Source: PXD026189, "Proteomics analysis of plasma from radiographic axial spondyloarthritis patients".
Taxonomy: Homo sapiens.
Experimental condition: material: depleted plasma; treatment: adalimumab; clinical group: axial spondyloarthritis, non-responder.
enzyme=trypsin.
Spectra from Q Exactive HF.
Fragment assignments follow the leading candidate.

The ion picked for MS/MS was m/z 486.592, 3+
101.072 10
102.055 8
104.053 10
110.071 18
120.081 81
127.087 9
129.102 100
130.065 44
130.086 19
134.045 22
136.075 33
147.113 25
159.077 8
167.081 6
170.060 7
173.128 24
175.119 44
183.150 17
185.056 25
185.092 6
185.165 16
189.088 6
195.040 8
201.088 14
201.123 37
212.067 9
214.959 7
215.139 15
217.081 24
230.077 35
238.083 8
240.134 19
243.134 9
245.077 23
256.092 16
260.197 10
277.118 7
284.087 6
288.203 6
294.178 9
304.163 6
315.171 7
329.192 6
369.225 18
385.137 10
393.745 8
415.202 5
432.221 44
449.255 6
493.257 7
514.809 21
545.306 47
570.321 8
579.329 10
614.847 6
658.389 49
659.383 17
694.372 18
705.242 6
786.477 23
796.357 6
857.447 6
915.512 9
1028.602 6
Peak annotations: Q immonium at 101.072, E immonium at 102.055, y(1)+ at 175.119, b(2)-H2O+ at 212.067, b(2)+ at 230.077, b(3)-NH3+ at 284.087, y(2)+ at 304.163, y(6)++ at 393.745, y(3)+ at 432.221, y(7)-H2O++ at 449.255, y(8)++ at 514.809, y(4)+ at 545.306, y(9)-H2O++ at 570.321, y(9)++ at 579.329, y(10)++ at 614.847, y(5)+ at 658.389, y(6)+ at 786.477, y(7)+ at 915.512, y(8)+ at 1028.602
Top hit: DNAELEKLIQER [firm]
Modifications: none | Elemental formula: C61H104N18O23 | Explained intensity: 31% | Protein: Keratin, type I cuticular Ha4 (KRT34, O76011) | Taxon: Homo sapiens | Precursor neutral mass: 1456.754 Da